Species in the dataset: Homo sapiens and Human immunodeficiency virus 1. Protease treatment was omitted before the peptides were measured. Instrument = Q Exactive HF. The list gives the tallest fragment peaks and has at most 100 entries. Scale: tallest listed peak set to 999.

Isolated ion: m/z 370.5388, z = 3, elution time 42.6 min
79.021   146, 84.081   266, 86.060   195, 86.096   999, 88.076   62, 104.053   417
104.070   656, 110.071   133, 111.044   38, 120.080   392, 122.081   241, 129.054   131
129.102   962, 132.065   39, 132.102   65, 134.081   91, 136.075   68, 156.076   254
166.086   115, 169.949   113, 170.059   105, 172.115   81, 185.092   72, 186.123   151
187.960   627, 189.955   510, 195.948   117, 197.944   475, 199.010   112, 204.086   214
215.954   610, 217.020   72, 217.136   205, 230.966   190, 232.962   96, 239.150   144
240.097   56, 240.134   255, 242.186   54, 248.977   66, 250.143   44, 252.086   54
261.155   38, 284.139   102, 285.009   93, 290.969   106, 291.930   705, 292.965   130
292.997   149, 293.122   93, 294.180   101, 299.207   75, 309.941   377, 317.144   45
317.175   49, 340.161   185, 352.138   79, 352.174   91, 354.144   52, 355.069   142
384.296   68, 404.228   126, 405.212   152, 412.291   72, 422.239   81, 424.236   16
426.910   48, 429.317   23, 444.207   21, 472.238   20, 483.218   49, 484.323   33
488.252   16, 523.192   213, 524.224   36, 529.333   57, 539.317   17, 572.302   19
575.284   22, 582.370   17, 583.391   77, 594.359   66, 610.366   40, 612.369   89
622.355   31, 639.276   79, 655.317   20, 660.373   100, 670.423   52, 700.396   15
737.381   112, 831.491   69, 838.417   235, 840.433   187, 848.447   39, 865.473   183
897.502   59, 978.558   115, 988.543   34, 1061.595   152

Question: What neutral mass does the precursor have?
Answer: 1108.595 Da; that is (m/z − 1.00728) times 3.

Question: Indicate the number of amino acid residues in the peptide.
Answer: Residues: 9.

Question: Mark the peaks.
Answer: 166.086 [y1], 294.180 [y2], 422.239 [y3], 622.355 [y5], 737.381 [y6], 865.473 [y7], 978.558 [y8], 488.252 [b4], 575.284 [b5], 404.228 [y3-H2O], 405.212 [y3-NH3], 848.447 [y7-NH3], 424.236 [y7-H2O++], 217.136 [a2], 84.081 [immonium K-NH3], 86.096 [immonium L/I], 104.053 [immonium M], 120.080 [immonium F]

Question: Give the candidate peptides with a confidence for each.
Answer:
#1 MIKDSIQKF (very high)

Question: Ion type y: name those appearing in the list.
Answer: y1, y2, y3, y5, y6, y7 and y8.

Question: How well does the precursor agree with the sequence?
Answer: Taking 370.5390 as the calculated m/z, the error equals -0.4 ppm.

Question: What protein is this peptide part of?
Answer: A-kinase anchor protein 11 (AKAP11, Q9UKA4, Homo sapiens), residues 545 to 553.

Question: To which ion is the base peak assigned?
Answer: Ion immonium L/I is the peak at m/z 86.096: the immonium ion of leucine or isoleucine.